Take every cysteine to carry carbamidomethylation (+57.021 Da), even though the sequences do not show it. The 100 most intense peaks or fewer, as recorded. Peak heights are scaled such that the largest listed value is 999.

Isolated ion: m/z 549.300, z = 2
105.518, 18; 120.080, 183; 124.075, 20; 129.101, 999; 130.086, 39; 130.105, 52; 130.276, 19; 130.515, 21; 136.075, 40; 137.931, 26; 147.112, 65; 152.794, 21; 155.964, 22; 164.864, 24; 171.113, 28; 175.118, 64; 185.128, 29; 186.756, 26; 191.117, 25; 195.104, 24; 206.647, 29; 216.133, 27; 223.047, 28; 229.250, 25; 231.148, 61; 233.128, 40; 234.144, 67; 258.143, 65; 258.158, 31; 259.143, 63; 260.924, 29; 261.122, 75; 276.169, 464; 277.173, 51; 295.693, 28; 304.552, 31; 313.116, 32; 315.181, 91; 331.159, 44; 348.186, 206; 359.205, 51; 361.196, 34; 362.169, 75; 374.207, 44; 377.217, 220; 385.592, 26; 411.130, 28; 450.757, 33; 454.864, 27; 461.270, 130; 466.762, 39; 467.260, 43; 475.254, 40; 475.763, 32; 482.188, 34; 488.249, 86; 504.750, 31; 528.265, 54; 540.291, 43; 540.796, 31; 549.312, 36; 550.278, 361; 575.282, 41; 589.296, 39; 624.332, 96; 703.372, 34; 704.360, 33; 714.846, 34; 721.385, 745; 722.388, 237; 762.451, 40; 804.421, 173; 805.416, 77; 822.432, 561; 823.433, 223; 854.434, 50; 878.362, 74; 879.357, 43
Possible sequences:
1) FKTPYINSK [99%]
Chemical formula: C52H80N12O14 | Calculated monoisotopic mass: 1096.5917 Da | Bond coverage: 8 of 8 | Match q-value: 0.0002 | Protein's organism: Flavobacterium johnsoniae | Measured neutral mass: 1096.585 Da
Fragment annotation:
y1	147.112
y2	234.144
y3	348.186
y4	461.270
y5	624.332
y6	721.385
y6²⁺	361.196
y7	822.432
y8²⁺	475.763
b2	276.169
b3	377.217
y1-H2O	129.101
y1-NH3	130.086
y2-H2O	216.133
y3-NH3	331.159
y6-H2O	703.372
y6-NH3	704.360
y7-H2O	804.421
y8-H2O²⁺	466.762
b2-H2O	258.158
b2-NH3	259.143
b3-H2O	359.205
prec-H2O²⁺	540.291
PY-CO internal	233.128
PY internal	261.122
TPY internal	362.169
PYI internal	374.207
TPYI internal	475.254
PYIN internal	488.249
PYINS internal	575.282
imm. F	120.080
imm. Y	136.075
y1-H2O iso1	130.105
b2 iso1	277.173
y8-H2O²⁺ iso1	467.260
prec-H2O²⁺ iso1	540.796
y6 iso1	722.388
y7 iso1	823.433

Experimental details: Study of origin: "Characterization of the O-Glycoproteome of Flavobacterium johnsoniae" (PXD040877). The biological source of the sample is Flavobacterium johnsoniae UW101. The sample: strain: UW101; material: soluble fraction; extract: SDS-PAGE gel bands, trypsin digest. Digestion enzyme: trypsin. Run on Orbitrap Fusion Lumos.